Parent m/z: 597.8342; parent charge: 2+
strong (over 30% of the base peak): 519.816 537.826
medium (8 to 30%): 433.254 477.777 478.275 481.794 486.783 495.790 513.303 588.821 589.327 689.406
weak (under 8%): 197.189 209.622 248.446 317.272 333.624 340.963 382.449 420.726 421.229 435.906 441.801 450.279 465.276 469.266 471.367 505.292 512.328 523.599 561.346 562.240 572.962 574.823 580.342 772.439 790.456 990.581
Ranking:
  RLYKQTSLW [99%]
PTMs: none | Calculated mass: 1193.6557 Da | Precursor error: -1.5 ppm | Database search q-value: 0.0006 | Residues whose order the peaks leave open: R1-Y3, S7-L8
Annotated peaks: {"433.25": "b3", "561.35": "b4", "689.41": "b5", "790.46": "b6", "990.58": "b8", "495.79": "b8++", "772.44": "b6-H2O", "486.78": "b8-H2O++", "588.82": "precursor-H2O++", "589.33": "precursor-NH3++"}

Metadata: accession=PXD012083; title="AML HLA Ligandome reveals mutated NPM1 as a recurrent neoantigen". Sample origin: Homo sapiens. Cell lysis, HLA class I capture with W6/32 or HLA-DR capture with L243 on Protein A Sepharose, acetic acid elution, MWCO filtration, C18 StageTip desalting; nanoLC-MS/MS on in-house C18 columns, Orbitrap Elite (patients) or Fusion Lumos (cell lines). Recorded for this sample: material: peripheral blood mononuclear cells; clinical group: acute myeloid leukemia; extract: HLA-bound peptides (immunoprecipitation). Data were acquired on peptides that had not been treated with a protease. Ions fragmented via CID.